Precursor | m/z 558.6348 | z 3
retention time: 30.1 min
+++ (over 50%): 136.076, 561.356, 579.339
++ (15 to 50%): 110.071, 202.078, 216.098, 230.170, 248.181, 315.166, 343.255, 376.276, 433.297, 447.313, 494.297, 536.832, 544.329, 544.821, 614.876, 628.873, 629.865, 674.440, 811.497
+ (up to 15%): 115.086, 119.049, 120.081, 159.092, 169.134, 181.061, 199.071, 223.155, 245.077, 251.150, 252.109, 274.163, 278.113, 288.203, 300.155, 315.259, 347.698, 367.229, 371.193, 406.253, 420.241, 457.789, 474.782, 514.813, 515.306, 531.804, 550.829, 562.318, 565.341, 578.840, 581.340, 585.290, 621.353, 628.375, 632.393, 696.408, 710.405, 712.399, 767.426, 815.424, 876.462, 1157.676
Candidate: SQVLADALDEANAK[+229.1629], 99%
Modifications: a TMT 6/10/11-plex tag on K14
Error: -0.5 ppm
Intensity explained: 26%
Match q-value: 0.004
Precursor neutral mass: 1672.883 Da
Peak labels: [(199.07, "b2-NH3"), (216.10, "b2"), (230.17, "whole tag"), (300.16, "internal LAD"), (315.17, "b3"), (371.19, "internal LADA"), (376.28, "y1"), (447.31, "y2"), (544.33, "y3-NH3"), (561.36, "y3"), (632.39, "y4"), (876.46, "y6")]

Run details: The origin of the sample is Chryseobacterium sp. P567. Experimental condition: strain: WX1; material: cells; time: 24 h; medium: doxycycline degradation medium. Digest: trypsin. Acquisition: HCD on Orbitrap Exploris 480.